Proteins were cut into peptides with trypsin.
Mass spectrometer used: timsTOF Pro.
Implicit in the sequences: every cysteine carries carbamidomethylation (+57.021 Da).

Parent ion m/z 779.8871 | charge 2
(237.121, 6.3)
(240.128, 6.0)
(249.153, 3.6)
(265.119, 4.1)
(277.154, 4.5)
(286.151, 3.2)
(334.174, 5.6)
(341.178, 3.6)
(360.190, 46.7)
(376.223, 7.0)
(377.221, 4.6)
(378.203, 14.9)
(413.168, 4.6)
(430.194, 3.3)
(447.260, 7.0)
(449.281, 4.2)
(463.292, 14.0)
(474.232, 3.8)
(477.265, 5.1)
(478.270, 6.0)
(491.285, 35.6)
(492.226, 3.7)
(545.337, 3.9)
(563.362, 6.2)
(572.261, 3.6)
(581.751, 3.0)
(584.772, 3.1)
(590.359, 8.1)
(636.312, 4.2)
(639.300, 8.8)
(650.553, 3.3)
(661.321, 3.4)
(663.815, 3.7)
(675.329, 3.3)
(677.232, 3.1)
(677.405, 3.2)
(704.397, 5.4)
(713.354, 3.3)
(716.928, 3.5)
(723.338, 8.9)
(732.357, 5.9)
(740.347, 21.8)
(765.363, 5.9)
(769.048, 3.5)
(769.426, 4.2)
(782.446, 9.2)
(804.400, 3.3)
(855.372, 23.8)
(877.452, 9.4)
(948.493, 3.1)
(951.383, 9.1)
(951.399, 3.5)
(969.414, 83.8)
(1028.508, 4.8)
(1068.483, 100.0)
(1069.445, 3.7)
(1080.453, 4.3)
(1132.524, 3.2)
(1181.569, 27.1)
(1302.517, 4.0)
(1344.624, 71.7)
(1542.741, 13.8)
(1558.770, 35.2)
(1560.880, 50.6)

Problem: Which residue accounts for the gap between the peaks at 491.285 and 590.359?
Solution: Observed difference: 99.074. Matching residue: valine (V). Residue mass: 99.068.

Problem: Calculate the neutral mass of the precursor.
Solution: Evaluating 2 × (m/z − 1.00728) gives 1557.760 Da.

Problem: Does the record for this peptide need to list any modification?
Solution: No, there is none to report.

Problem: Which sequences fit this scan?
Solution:
#1 ITYLVNDTFDTEK, 99%

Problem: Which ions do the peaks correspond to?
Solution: 1068.483 = y9; 969.414 = y8; 1344.624 = y11; 360.190 = b3-H2O; 491.285 = b4; 1558.770 = p; 1181.569 = y10; 855.372 = y7; 740.347 = y6; 378.203 = b3; 463.292 = a4; 723.338 = y12++; 639.300 = y5; 590.359 = b5; 376.223 = YLV internal; 237.121 = TY-CO internal; 704.397 = b6; 277.154 = YL internal; 265.119 = TY internal; 492.226 = y4; 663.815 = y11-H2O++; 951.399 = y8-H2O; 430.194 = VNDT internal